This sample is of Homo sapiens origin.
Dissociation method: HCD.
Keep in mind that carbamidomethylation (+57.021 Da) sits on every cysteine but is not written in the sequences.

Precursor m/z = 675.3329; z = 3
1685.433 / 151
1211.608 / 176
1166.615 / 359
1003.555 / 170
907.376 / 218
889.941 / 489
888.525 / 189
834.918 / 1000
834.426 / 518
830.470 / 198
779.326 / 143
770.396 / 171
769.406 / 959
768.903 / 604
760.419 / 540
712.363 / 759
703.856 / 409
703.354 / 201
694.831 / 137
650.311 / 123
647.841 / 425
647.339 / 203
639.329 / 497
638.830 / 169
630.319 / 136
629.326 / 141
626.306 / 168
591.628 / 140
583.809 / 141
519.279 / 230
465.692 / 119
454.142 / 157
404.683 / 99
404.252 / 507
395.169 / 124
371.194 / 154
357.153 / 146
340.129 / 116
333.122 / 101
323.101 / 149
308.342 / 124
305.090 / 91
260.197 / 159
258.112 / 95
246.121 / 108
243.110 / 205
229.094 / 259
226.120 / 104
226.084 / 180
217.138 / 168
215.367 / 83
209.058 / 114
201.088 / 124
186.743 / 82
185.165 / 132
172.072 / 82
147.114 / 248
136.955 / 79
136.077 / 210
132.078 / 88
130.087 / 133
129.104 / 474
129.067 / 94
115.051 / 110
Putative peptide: GGNQMLEQYDKLQDGSIK (confidence 99%)
Modified residues: none
Chemical formula: C85H138N24O31S
Theoretical neutral mass: 2022.9681 Da
Precursor mass error: +4.4 ppm
Matched intensity: 67%
Taxon: Homo sapiens
Observed mass: 2022.977 Da
Residues the ladder does not order: G15-S16
Marked peaks:
- 769.406: y13(2+) M+1
- 712.363: y12(2+)
- 768.903: y13(2+)
- 760.419: y7
- 834.426: y14(2+)
- 404.252: y4
- 639.329: y11-17(2+)
- 889.941: y15-17(2+)
- 129.104: y1-18
- 647.841: y11(2+)
- 703.856: y12-17(2+)
- 1166.615: y10
- 229.094: b3
- 147.114: y1
- 519.279: y5
- 136.077: Imm-Y
- 243.110: internal NQ
- 647.339: y6
- 703.354: y12-18(2+)
- 888.525: y8
- 1003.555: y9
- 638.830: y11-18(2+)
- 260.197: y2
- 371.194: internal LEQ
- 357.153: b4
- 629.326: y6-18
- 583.809: y10(2+)
- 630.319: y6-17
- 130.087: y1-17
- 340.129: b4-17
- 115.051: b2
- 258.112: internal EQ
- 172.072: internal GN